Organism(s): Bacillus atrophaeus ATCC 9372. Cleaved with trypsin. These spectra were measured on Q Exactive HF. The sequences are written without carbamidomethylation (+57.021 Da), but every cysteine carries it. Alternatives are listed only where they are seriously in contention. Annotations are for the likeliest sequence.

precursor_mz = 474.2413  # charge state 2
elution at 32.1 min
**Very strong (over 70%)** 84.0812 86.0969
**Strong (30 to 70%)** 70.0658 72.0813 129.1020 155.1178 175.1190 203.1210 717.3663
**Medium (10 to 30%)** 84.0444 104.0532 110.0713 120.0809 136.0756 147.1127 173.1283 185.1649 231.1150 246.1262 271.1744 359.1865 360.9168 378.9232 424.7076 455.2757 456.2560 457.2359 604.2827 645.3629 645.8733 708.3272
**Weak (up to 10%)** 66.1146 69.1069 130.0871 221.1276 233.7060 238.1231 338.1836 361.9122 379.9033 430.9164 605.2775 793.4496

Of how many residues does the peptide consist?
It contains 7 residues.

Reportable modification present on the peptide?
None.

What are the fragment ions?
175.1190: y1 | 338.1836: y2 | 604.2827: y4 | 717.3663: y5 | 359.1865: y5(2+) | 424.7076: y6(2+) | 231.1150: b2 | 203.1210: a2 | 72.0813: imm V | 84.0444: imm E-H2O | 86.0969: imm L/I | 104.0532: imm M | 110.0713: imm H | 136.0756: imm Y

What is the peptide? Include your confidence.
VMLEHYR
Posterior probability: 0.99

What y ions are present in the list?
y1, y2, y4, y5 and y6.

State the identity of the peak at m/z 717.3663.
At m/z 717.3663 the ion is y5, which denotes the last 5 residues (LEHYR), charge 1+.